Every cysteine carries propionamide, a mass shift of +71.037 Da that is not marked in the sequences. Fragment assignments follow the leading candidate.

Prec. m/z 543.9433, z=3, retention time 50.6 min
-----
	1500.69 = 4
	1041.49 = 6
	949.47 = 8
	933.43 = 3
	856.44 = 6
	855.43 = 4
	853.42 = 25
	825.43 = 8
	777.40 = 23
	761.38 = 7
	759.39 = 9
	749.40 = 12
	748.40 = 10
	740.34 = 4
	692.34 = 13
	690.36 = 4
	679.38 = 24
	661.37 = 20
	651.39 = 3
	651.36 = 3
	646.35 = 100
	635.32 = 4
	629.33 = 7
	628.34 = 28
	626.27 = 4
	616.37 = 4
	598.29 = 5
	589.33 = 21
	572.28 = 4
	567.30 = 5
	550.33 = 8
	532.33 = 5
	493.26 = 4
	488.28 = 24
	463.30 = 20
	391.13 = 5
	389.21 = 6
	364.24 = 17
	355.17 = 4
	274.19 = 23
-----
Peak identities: 274.19: y2 +VR | 389.21: y3 +D | 488.28: y4 +V | 589.33: y5 +T | 646.35: y6 +G | 777.40: y7 +M | 364.24: b3 +LLH | 463.30: b4 +V | 550.33: b5 +S | 679.38: b6 +E | 853.42: b7 +C | 1041.49: b9 +MG | 628.34: y6-H2O | 629.33: y6-NH3 | 759.39: y7-H2O | 933.43: y8-H2O | 532.33: b5-H2O | 661.37: b6-H2O | 825.43: a7 | 391.13: int(SEC)
Proposed peptide: LLHVSECMGTVDVR
Estimated confidence: 99%
Mods: only the fixed ones
Calculated monoisotopic mass: 1628.8014 Da
Precursor error: +4.1 ppm
Intensity explained: 78%
Cleavages seen: 10 of 13
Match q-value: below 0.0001
Protein match: Sodium/calcium exchanger 2 (SLC8A2, Q9UPR5)
Residues: 531-544
Measured neutral mass: 1628.808 Da
Order not fixed by the main ion series: L1-H3, V13-R14

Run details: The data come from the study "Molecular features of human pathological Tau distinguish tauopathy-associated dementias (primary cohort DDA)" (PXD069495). Organism(s): Homo sapiens. Recorded for this sample: material: cerebral cortex; clinical group: Alzheimer disease; extract: sarkosyl-insoluble fraction. Proteins were cut into peptides with trypsin. Recorded on timsTOF Pro.